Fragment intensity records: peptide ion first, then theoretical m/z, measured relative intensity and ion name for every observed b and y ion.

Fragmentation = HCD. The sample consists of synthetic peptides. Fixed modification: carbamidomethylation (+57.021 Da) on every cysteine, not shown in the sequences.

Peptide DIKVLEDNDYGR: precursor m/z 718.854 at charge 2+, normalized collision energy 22
175.119|2 = y1
229.118|3 = b2
232.140|8 = y2
357.213|12 = b3
395.204|38 = y3
456.282|56 = b4
510.231|3 = y4
569.366|28 = b5
604.799|87 = y10^2+
624.274|21 = y5
661.341|100 = y11^2+
698.408|13 = b6
739.301|28 = y6
813.435|15 = b7
868.343|42 = y7
981.427|92 = y8
1042.505|25 = b9
1080.496|63 = y9
1205.568|2 = b10
1208.591|8 = y10

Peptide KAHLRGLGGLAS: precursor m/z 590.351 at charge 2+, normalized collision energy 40
106.050|100 = y1
177.087|86 = y2
200.139|35 = b2
337.198|15 = b3
388.748|69 = b7^2+
445.770|88 = b9^2+
490.785|18 = y10^2+
502.312|47 = b10^2+
537.830|29 = b11^2+
730.421|20 = y8
776.489|29 = b7
843.505|52 = y9
890.532|85 = b9
980.564|53 = y10
1003.616|45 = b10
1051.601|40 = y11

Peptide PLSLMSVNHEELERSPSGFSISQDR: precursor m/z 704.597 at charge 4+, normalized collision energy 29
175.119|7 = y1
211.144|20 = b2
298.176|7 = b3
411.260|1 = b4
490.255|1 = b9^2+
505.237|4 = y4
554.776|2 = b10^2+
618.321|4 = y5
629.333|1 = b6
658.649|5 = y17^3+
696.663|3 = y18^3+
705.353|100 = y6
758.696|7 = y20^3+
789.897|4 = y14^2+
802.377|15 = y21^3+
840.071|7 = y22^3+
854.418|10 = y15^2+
869.082|53 = y23^3+
906.777|15 = y24^3+
910.454|2 = b16^2+
918.940|9 = y16^2+
1203.061|3 = y21^2+

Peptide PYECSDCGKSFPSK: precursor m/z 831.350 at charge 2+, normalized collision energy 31
147.113|12 = y1
234.145|10 = y2
261.123|51 = b2
331.198|100 = y3
390.166|37 = b3
478.266|17 = y4
550.197|19 = b4
565.298|17 = y5
636.771|16 = y11^2+
637.229|6 = b5
693.393|10 = y6
701.292|30 = y12^2+
750.414|12 = y7
752.256|24 = b6
782.824|32 = y13^2+
910.445|31 = y8
1025.472|22 = y9
1097.403|7 = b9
1112.504|40 = y10
1272.535|35 = y11
1331.503|29 = b11
1401.577|32 = y12
1564.641|15 = y13

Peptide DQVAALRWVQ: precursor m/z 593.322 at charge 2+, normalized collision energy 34
147.076|20 = y1
244.093|100 = b2
246.145|5 = y2
343.161|20 = b3
377.714|1 = b7^2+
414.198|4 = b4
432.224|1 = y3
470.754|1 = b8^2+
485.235|2 = b5
520.288|1 = b9^2+
588.325|12 = y4
701.409|16 = y5
754.421|8 = b7
772.446|33 = y6
843.484|74 = y7
940.500|6 = b8
942.552|36 = y8
1039.568|7 = b9

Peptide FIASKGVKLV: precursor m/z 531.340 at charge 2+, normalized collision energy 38
118.086|15 = y1
231.170|43 = y2
261.160|100 = b2
322.229|5 = y6^2+
332.197|19 = b3
359.265|63 = y3
365.745|9 = y7^2+
401.263|17 = y8^2+
419.229|7 = b4
457.805|7 = y9^2+
458.334|7 = y4
472.800|4 = b9^2+
515.355|21 = y5
547.324|5 = b5
604.345|14 = b6
643.450|18 = y6
703.414|14 = b7
730.482|21 = y7
801.519|65 = y8
831.509|4 = b8
914.603|7 = y9

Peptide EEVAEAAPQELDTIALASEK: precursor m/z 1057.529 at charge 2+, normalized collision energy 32
147.113|4 = y1
259.092|30 = b2
358.161|22 = b3
363.187|10 = y3
429.198|14 = b4
434.225|14 = y4
547.309|8 = y5
558.241|10 = b5
618.346|23 = y6
629.278|16 = b6
700.315|5 = b7
707.875|12 = y13^2+
731.430|6 = y7
832.477|16 = y8
947.504|12 = y9
1060.589|8 = y10
1189.631|9 = y11
1414.742|100 = y13
1485.780|23 = y14
1556.817|12 = y15
1685.859|5 = y16

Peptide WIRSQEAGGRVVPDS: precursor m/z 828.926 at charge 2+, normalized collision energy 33
318.130|27 = y3
456.272|6 = b3
571.297|18 = b10^2+
620.831|7 = b11^2+
670.365|15 = b12^2+
679.345|5 = y13^2+
735.887|3 = y14^2+
776.405|100 = b14^2+
800.405|8 = b6
857.448|7 = y9
1114.549|6 = y11
1201.581|9 = y12

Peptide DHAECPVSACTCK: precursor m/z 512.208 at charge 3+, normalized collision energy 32
147.113|3 = y1
253.093|15 = b2
284.615|1 = y4^2+
307.105|9 = b5^2+
307.143|16 = y2
320.133|1 = y5^2+
324.130|12 = b3
355.632|5 = b6^2+
363.649|1 = y6^2+
408.191|14 = y3
453.173|21 = b4
461.710|1 = y8^2+
568.222|20 = y4
613.203|100 = b5
639.259|17 = y5
710.256|3 = b6
726.291|95 = y6
809.325|4 = b7
825.359|5 = y7
922.412|3 = y8

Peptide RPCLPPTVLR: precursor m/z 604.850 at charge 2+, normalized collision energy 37
175.119|100 = y1
254.161|3 = b2
288.203|6 = y2
312.668|12 = b5^2+
341.716|5 = y6^2+
361.194|4 = b6^2+
411.718|4 = b7^2+
414.192|5 = b3
526.800|7 = y9^2+
527.276|31 = b4
585.372|7 = y5
624.329|5 = b5
682.425|56 = y6
795.509|13 = y7
822.429|26 = b7
921.497|28 = b8
955.539|16 = y8
1034.582|17 = b9
1052.592|54 = y9

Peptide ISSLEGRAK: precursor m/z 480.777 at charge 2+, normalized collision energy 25
147.113|39 = y1
201.123|72 = b2
288.155|9 = b3
337.203|6 = y6^2+
380.719|78 = y7^2+
424.235|100 = y8^2+
431.272|39 = y4
560.315|46 = y5
673.399|22 = y6
760.431|98 = y7
814.442|15 = b8
847.463|72 = y8

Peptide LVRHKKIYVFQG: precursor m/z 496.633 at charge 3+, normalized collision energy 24
204.098|9 = y2
253.664|1 = b4^2+
317.711|1 = b5^2+
351.166|2 = y3
369.261|1 = b3
381.758|1 = b6^2+
438.301|2 = b7^2+
506.320|2 = b4
519.832|6 = b8^2+
569.366|54 = b9^2+
634.415|4 = b5
642.901|100 = b10^2+
706.930|7 = b11^2+

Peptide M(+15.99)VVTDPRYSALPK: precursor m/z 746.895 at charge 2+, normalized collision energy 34
147.113|74 = y1
244.166|100 = y2
247.111|24 = b2
346.180|20 = b3
357.250|3 = y3
447.227|1 = b4
466.272|19 = y8^2+
562.254|3 = b5
574.309|2 = y10^2+
623.843|3 = y11^2+
673.377|3 = y12^2+
678.382|1 = y6
931.536|85 = y8
1046.563|1 = y9
1065.503|1 = b9
1136.541|8 = b10
1147.611|5 = y10
1246.679|9 = y11
1249.625|14 = b11
1346.677|1 = b12

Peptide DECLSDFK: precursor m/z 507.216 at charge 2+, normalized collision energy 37
147.113|35 = y1
245.077|25 = b2
294.181|100 = y2
405.107|12 = b3
409.208|17 = y3
496.240|44 = y4
518.192|1 = b4
609.324|22 = y5
769.355|19 = y6
898.398|1 = y7